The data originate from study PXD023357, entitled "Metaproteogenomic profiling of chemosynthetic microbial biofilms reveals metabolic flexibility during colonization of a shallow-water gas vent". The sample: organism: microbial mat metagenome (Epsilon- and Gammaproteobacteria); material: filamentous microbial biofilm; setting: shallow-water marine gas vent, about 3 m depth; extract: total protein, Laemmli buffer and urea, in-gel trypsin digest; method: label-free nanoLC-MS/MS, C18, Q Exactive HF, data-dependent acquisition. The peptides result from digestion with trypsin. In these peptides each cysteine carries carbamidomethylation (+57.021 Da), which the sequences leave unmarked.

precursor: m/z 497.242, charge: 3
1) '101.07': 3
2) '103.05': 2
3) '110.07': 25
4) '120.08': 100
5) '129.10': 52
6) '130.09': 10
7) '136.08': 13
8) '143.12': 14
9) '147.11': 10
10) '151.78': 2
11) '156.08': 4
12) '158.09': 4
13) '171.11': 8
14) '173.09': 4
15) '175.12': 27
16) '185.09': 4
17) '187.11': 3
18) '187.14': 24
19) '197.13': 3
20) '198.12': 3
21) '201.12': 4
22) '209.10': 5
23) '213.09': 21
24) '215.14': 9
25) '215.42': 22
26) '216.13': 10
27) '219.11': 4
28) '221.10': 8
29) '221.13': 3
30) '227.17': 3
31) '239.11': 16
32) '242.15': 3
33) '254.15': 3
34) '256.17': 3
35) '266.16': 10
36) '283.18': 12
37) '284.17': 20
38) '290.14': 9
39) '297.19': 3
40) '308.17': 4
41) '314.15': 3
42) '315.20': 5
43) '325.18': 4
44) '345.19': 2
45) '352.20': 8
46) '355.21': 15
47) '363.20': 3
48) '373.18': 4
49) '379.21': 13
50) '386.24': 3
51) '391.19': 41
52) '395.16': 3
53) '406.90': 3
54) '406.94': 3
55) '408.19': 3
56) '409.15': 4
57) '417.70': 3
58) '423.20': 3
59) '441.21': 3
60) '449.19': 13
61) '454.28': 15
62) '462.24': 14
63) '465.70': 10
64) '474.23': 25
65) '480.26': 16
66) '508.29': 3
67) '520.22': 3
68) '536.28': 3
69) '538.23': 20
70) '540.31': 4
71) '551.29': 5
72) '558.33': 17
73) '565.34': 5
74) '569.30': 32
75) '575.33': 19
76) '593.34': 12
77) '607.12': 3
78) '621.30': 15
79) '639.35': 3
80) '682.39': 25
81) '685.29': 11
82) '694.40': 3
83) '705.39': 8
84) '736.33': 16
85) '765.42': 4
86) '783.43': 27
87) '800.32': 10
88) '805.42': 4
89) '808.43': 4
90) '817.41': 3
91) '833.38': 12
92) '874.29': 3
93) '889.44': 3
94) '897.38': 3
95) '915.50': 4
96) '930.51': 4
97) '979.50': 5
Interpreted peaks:
m/z 101.07: immonium Q
m/z 110.07: immonium H
m/z 120.08: immonium F
m/z 158.09: y1-NH3
m/z 175.12: y1
m/z 242.15: b2
m/z 290.14: y2
m/z 352.20: HTL internal
m/z 373.18: y3-H2O
m/z 379.21: b3
m/z 391.19: y3
m/z 449.19: y7^2+
m/z 462.24: b4-H2O
m/z 474.23: y4-CH4SO
m/z 480.26: b4
m/z 520.22: y4-H2O
m/z 538.23: y4
m/z 565.34: a5
m/z 575.33: b5-H2O
m/z 593.34: b5
m/z 621.30: y5-CH4SO
m/z 685.29: y5
m/z 736.33: y6-CH4SO
m/z 800.32: y6
m/z 805.42: b7
m/z 833.38: y7-CH4SO
m/z 897.38: y7
Possible identities:
1) LQHTLPDFM(+15.99)TDR, confident
Mods: oxidation on M9
Theoretical neutral mass: 1488.7031 Da
Intensity explained: 44%
Cleavages seen: 10 of 11
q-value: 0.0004
Measured neutral mass: 1488.704 Da
Residues whose order the peaks leave open: L1-Q2